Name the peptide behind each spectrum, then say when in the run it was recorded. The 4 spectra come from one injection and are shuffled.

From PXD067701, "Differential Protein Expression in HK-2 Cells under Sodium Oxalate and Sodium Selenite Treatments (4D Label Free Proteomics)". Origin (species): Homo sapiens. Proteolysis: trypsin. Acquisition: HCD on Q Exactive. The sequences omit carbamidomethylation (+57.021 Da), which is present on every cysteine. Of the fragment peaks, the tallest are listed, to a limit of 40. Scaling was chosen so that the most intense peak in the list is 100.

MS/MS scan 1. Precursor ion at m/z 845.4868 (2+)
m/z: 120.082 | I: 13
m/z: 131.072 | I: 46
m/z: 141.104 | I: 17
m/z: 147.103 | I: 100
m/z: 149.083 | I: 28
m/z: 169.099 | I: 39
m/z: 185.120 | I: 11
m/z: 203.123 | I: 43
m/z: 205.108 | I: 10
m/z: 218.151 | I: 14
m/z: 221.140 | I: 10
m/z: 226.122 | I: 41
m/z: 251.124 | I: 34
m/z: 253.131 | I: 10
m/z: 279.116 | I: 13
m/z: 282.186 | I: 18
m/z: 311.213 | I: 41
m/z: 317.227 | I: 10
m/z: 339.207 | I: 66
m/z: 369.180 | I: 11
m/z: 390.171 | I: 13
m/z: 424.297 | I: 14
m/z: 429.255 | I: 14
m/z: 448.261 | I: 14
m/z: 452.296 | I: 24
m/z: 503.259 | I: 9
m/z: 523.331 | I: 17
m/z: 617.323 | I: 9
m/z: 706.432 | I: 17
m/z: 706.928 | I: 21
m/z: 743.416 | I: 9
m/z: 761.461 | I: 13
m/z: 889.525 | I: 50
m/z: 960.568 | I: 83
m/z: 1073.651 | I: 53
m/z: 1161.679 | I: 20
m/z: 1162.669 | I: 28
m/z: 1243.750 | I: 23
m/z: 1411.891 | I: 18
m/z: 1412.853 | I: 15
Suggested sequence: FMPAGLIAGASLLMVAK
Chance of being right: 99%
Marked peaks: 120.082 imm F | 218.151 y2 | 226.122 internal PAG | 251.124 a2 | 279.116 b2 | 317.227 y3 | 339.207 internal PAGL | 448.261 y4 | 523.331 internal PAGLIA | 617.323 b6 | 706.432 y15++ | 706.928 y15++ iso1 | 761.461 y7 | 889.525 y9 | 960.568 y10 | 1073.651 y11 | 1243.750 y13
Eluted at 142.4 min

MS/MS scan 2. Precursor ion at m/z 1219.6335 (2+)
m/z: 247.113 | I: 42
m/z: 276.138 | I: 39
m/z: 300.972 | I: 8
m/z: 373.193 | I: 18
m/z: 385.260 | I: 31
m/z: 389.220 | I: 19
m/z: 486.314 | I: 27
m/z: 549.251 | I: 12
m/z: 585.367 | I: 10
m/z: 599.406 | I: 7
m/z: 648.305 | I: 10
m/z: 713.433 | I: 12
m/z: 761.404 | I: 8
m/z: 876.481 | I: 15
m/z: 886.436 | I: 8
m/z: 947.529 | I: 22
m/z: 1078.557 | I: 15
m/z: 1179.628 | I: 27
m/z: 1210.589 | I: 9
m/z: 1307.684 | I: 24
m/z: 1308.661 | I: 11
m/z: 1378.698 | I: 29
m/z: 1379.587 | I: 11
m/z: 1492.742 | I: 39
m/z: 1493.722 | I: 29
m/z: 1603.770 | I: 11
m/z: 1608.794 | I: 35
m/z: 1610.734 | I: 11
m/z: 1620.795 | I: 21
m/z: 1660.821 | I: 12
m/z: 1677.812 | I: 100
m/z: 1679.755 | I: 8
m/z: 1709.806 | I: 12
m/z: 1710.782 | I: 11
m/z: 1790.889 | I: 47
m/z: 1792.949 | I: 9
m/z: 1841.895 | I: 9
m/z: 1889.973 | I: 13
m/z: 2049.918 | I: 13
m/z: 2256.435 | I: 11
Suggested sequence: FQLCVLGQNAQTMAYNITPLR
Chance of being right: 99%
Marked peaks: 276.138 b2 | 385.260 y3 | 389.220 b3 | 549.251 b4 | 648.305 b5 | 713.433 y6 | 761.404 b6 | 876.481 y7 | 947.529 y8 | 1078.557 y9 | 1179.628 y10 | 1210.589 precursor-H2O++ | 1307.684 y11 | 1378.698 y12 | 1492.742 y13 | 1603.770 y14-NH3 | 1620.795 y14 | 1660.821 y15-NH3 | 1677.812 y15 | 1790.889 y16 | 1889.973 y17
Eluted at 131.3 min

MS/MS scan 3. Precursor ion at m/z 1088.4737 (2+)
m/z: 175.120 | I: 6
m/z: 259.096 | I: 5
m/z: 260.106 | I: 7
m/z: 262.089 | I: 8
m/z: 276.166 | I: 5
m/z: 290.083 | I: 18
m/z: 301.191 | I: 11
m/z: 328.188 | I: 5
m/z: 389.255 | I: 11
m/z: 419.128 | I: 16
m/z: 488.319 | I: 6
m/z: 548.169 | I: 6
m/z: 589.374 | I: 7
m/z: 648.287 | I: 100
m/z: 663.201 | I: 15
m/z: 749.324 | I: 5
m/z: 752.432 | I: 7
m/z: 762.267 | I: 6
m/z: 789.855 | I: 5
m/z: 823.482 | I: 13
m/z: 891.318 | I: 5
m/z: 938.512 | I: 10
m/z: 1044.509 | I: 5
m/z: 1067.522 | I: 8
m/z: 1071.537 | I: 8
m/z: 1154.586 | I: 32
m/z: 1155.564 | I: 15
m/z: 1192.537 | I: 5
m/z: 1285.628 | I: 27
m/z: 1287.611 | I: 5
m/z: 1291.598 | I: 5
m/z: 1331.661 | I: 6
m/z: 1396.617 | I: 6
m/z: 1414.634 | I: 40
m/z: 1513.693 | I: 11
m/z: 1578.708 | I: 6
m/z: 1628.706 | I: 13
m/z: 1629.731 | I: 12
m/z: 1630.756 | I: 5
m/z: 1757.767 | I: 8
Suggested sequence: CEEEDVEMSEDAYTVLTR
Chance of being right: 99%
Marked peaks: 175.120 y1 | 259.096 internal EE | 262.089 a2 | 276.166 y2 | 290.083 b2 | 389.255 y3 | 419.128 b3 | 488.319 y4 | 548.169 b4 | 589.374 y5 | 663.201 b5 | 752.432 y6 | 762.267 b6 | 823.482 y7 | 891.318 b7 | 938.512 y8 | 1067.522 y9 | 1154.586 y10 | 1285.628 y11 | 1396.617 y12-H2O | 1414.634 y12 | 1513.693 y13 | 1757.767 y15
Eluted at 67.9 min

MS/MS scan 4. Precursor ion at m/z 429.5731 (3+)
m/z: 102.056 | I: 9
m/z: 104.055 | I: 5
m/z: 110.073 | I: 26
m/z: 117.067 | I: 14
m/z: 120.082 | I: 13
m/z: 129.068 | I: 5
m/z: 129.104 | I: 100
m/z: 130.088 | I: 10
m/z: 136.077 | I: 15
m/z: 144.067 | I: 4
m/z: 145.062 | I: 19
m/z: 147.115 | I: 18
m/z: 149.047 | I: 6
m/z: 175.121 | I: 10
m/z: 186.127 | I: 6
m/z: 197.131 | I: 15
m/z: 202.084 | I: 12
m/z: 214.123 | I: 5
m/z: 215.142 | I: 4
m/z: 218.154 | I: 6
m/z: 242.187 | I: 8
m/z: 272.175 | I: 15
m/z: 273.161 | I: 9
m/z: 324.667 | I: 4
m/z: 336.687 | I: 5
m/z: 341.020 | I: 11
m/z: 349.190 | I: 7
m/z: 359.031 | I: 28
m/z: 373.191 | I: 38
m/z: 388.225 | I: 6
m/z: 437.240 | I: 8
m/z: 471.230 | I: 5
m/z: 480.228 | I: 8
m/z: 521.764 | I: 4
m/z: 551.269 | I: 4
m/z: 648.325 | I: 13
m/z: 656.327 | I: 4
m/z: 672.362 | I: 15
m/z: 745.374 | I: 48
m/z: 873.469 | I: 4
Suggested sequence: SGGVIKPPAMSSR
Chance of being right: 99%
Marked peaks: 104.055 imm M | 117.067 a2 | 145.062 b2 | 175.121 y1 | 202.084 b3 | 214.123 internal GGV | 324.667 y6++ | 349.190 y3 | 373.191 y7++ | 437.240 y8++ | 480.228 y4 | 551.269 y5 | 648.325 y6 | 745.374 y7 | 873.469 y8
Eluted at 19.6 min